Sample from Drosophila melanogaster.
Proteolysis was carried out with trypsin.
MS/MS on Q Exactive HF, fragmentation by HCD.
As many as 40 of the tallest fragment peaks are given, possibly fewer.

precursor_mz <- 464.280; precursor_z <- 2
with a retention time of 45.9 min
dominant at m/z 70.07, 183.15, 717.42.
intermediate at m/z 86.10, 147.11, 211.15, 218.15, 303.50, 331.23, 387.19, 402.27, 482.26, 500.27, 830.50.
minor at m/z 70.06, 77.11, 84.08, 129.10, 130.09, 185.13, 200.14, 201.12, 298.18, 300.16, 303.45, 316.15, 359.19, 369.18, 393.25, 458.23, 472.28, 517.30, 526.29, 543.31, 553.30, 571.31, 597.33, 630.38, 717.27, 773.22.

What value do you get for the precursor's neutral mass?
With 1.00728 as the proton mass, (m/z − 1.00728) × 2 = 926.545 Da.

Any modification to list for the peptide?
No modification to report.

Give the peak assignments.
P immonium 70.07; a2 183.15; y7 717.42; y8 830.50; b2 211.15; int SLDA 387.19; L/I immonium 86.10; y2 218.15; y4 402.27; y5-NH3 500.27; y3 331.23; y1 147.11; b3 298.18; y5 517.30; int SLD 316.15; y1-H2O 129.10; K-NH3 immonium 84.08; b6 597.33; y2-NH3 201.12; b5 526.29; y1-NH3 130.09; int LDA 300.16; int AL 185.13; y2-H2O 200.14; b4-H2O 393.25

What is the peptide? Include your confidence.
  PISLDALAK | 99%

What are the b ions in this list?
b2, b3, b5 and b6.